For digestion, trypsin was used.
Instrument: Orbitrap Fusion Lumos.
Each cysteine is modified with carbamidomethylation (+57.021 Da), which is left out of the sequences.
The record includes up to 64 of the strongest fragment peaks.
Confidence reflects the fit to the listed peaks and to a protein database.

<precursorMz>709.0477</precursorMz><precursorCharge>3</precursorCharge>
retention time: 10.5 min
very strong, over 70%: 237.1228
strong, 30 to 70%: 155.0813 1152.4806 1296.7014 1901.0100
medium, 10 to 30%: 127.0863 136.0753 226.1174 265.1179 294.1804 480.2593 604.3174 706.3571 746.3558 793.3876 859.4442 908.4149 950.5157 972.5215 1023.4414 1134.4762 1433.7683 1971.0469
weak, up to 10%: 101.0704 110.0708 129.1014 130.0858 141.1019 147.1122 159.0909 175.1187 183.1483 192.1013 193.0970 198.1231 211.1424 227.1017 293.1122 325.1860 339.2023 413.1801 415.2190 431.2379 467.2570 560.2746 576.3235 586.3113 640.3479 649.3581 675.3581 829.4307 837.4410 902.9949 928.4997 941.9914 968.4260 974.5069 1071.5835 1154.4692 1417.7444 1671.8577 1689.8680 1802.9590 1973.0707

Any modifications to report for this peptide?
None to report.

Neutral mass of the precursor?
2124.121 Da, which is the difference m/z − 1.00728 multiplied by 3.

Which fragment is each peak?
175.1187: y1 | 431.2379: y3 | 560.2746: y4 | 746.3558: y5 | 859.4442: y6 | 972.5215: y7 | 1071.5835: y8 | 1296.7014: y10 | 1433.7683: y11 | 1689.8680: y13 | 1802.9590: y14 | 950.5157: y15^2 | 1971.0469: y16 | 155.0813: b2 | 226.1174: b3 | 829.4307: b8 | 415.2190: b8^2 | 640.3479: y10-NH3^2 | 1671.8577: y13-H2O | 941.9914: y15-NH3^2 | 127.0863: a2 | 198.1231: a3 | 183.1483: internal PL-CO | 211.1424: internal PL | 325.1860: internal PQV | 339.2023: internal PLQ | 467.2570: internal PLQQ | 604.3174: internal PLQQH | 101.0704: imm Q | 110.0708: imm H | 159.0909: imm W

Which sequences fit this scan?
GPAPLQQHPQVLLWEQQR
Match probability: 99%

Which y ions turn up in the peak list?
y1, y3, y4, y5, y6, y7, y8, y10, y11, y13, y14, y15 and y16.

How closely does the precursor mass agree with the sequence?
The expected m/z is 709.0482, making the error -0.7 ppm.